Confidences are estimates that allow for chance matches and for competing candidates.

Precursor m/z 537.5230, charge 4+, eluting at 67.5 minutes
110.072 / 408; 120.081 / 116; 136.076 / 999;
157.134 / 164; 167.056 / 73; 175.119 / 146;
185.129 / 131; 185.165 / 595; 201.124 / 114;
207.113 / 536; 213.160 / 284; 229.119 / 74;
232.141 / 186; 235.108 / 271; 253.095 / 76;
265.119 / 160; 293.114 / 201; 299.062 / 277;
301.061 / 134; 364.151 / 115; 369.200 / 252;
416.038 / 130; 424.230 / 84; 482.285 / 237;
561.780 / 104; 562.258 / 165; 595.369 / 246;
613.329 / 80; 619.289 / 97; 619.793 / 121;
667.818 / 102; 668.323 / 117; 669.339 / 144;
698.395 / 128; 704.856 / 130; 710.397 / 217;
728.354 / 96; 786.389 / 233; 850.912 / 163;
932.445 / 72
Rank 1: none found
Observed mass: 2146.063 Da

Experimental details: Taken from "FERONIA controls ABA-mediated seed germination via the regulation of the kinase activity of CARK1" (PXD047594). Species: Arabidopsis thaliana. Protein digestion was performed with trypsin. For these measurements the instrument was Q Exactive HF and fragmentation was done by HCD.